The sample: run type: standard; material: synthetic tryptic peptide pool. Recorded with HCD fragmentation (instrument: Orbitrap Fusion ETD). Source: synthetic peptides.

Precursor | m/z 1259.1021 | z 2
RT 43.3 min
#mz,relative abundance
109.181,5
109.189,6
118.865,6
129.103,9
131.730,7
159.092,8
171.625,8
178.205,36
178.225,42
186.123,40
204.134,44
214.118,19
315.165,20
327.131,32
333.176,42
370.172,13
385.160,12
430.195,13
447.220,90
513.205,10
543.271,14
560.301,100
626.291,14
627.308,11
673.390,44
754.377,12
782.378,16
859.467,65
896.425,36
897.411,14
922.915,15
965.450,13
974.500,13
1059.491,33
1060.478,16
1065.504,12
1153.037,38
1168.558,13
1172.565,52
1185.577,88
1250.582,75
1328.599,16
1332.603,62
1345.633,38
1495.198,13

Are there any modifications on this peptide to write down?
Reportable modification: yes; carbamidomethylation on C12.

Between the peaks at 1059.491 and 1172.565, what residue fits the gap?
Observed 113.074, residue mass 113.084, matched to leucine or isoleucine (L/I).

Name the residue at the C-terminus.
Lysine, i.e. K.

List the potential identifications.
NVSSLSGHNYLC(cam)PNDWLLNEGK, probability 0.90

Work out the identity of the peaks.
129.103 = y1-H2O; 159.092 = imm W; 186.123 = a2; 204.134 = y2; 214.118 = b2; 315.165 = y3-H2O; 327.131 = int PND; 333.176 = y3; 370.172 = b4-H2O; 430.195 = y4-NH3; 447.220 = y4; 513.205 = int PNDW; 543.271 = y5-NH3; 560.301 = y5; 626.291 = int PNDWL; 627.308 = b7-H2O; 673.390 = y6; 754.377 = a8; 782.378 = b8; 859.467 = y7; 896.425 = b9; 922.915 = b16^2+; 965.450 = y16^2+; 974.500 = y8; 1059.491 = b10; 1060.478 = b10 13C; 1065.504 = y18^2+; 1168.558 = y10-NH3; 1172.565 = b11; 1185.577 = y10; 1250.582 = precursor-NH3^2+; 1328.599 = y11-NH3; 1332.603 = b12; 1345.633 = y11

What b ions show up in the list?
b2, b8, b9, b10, b11, b12 and b16.

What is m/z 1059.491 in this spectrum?
What appears at m/z 1059.491 is b10, namely the first 10 residues (NVSSLSGHNY), charge 1+.

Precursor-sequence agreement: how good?
The calculated value is m/z 1259.0950, and the resulting error is +5.6 ppm.

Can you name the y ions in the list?
y2, y3, y4, y5, y6, y7, y8, y10, y11, y16 and y18.